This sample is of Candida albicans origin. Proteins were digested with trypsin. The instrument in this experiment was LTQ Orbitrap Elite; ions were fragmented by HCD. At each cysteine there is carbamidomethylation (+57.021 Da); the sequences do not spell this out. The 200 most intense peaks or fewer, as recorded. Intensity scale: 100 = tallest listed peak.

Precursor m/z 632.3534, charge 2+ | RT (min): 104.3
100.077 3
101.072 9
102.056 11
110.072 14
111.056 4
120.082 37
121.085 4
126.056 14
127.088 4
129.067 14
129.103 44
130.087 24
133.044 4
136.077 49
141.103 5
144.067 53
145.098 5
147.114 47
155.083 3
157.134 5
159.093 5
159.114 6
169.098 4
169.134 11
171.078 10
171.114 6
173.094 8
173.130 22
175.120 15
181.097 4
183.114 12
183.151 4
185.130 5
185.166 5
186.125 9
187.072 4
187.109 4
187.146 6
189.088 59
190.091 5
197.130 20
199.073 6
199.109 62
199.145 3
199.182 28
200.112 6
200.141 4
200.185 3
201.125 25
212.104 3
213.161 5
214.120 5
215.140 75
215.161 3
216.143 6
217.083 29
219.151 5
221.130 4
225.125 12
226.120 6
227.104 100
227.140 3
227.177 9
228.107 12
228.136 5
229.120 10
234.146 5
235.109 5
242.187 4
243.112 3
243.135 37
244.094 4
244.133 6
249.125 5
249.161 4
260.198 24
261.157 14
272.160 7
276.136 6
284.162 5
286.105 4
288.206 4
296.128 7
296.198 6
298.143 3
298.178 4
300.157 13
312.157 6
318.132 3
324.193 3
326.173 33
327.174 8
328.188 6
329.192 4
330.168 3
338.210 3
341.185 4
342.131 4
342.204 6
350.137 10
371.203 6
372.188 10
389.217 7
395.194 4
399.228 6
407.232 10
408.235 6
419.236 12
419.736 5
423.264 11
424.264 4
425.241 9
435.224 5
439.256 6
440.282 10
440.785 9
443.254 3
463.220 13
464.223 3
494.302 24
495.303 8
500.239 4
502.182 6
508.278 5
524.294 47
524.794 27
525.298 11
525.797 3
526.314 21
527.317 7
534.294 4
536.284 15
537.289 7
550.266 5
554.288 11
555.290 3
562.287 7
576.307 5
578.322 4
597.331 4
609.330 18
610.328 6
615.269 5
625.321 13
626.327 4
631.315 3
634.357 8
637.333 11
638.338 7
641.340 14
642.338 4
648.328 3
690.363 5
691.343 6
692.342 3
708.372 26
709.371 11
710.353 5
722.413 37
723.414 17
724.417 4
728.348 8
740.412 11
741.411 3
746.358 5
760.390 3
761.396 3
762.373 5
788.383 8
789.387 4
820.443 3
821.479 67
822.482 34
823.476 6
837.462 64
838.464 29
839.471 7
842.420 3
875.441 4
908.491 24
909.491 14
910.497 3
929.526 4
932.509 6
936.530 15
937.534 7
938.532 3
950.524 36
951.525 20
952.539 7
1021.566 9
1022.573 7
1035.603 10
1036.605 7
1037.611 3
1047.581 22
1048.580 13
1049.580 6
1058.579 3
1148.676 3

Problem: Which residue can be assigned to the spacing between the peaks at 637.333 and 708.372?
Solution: Gap of 71.039 observed, consistent with residue mass 71.037 for alanine (A).

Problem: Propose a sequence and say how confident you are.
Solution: ELLSLATFQNK
Match confidence: 99%
Other contenders: none

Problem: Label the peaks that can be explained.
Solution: [(215.14, "a2+"), (147.11, "y1+"), (129.10, "y1-H2O+"), (243.14, "b2+"), (120.08, "Imm-F"), (708.37, "y6+"), (908.49, "y8+"), (130.09, "y1-NH3+"), (536.28, "y4+"), (261.16, "y2+"), (909.49, "y8+ isotope"), (225.13, "b2-H2O+"), (637.33, "y5+"), (709.37, "y6+ isotope"), (102.06, "a1+"), (372.19, "y3-NH3+"), (1021.57, "y9+"), (425.24, "b4-H2O+"), (101.07, "Imm-Q"), (537.29, "y4+ isotope"), (389.22, "y3+"), (272.16, "internal SLA"), (638.34, "y5+ isotope"), (1022.57, "y9+ isotope"), (216.14, "a2+ isotope"), (244.13, "y2-NH3+"), (691.34, "y6-NH3+"), (371.20, "y3-H2O+"), (690.36, "y6-H2O+"), (121.09, "Imm-F isotope"), (338.21, "b3-H2O+"), (443.25, "b4+"), (910.50, "y8+ 2nd isotope"), (692.34, "y6-NH3+ isotope")]
Likely interfering peptide: LLDTDTSIVVPVDTHIR (3+), giving y1+ 175.12, b2+ 227.18, y2+ 288.21, b3+ 342.20, y4+ 526.31, y5+ 641.34, y6+ 740.41, b7+ 746.36, y7+ 837.46, y8+ 936.53, y9+ 1035.60